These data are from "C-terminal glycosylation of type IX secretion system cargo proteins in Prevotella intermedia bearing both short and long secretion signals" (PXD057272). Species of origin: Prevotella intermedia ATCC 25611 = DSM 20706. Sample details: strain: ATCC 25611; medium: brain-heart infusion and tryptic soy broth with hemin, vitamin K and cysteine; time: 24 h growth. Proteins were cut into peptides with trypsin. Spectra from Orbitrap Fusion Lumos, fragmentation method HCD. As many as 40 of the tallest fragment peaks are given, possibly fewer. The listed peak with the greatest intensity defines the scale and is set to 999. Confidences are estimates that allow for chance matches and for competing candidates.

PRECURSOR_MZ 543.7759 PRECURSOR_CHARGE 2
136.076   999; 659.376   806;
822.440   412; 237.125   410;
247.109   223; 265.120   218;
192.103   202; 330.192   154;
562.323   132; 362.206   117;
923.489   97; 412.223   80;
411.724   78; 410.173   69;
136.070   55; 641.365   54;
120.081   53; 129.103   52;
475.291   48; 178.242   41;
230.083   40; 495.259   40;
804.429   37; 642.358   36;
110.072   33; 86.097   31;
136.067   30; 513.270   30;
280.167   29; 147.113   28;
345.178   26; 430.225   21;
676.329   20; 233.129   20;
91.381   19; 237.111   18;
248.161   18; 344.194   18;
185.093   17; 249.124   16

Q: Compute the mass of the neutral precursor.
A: Neutral mass: 1085.537 Da; formula: (m/z − 1.00728) × 2.

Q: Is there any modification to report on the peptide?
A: None to report.

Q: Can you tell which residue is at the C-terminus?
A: Lysine, i.e. K.

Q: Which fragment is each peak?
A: imm L/I at 86.10, y1-H2O at 129.10, imm Y at 136.08, y1 at 147.11, int. PS at 185.09, a2 at 237.13, b2-H2O at 247.11, y2 at 248.16, b2 at 265.12, y6 2+ at 330.19, y3-H2O at 344.19, y3-NH3 at 345.18, y3 at 362.21, b3-H2O at 410.17, y7 2+ at 411.72, int. PSIN at 412.22, y4 at 475.29, int. PSINT at 513.27, y5 at 562.32, y6-H2O at 641.37, y6 at 659.38, y7-H2O at 804.43, y7 at 822.44, y8 at 923.49

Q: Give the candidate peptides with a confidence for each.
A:
1) YTYPSINTK: secure

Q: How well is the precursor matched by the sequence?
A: theoretical_mz=543.7769; error=-1.9 ppm.

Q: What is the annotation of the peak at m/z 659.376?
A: Peak at m/z 659.376, assigned y6: the last 6 residues (PSINTK), charge 1+.

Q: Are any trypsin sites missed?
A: No, none.

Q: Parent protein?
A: Alpha/beta hydrolase (CTM46_00255, A0A2D3LHF7), residues 89 to 97 (shared; other genes: 12).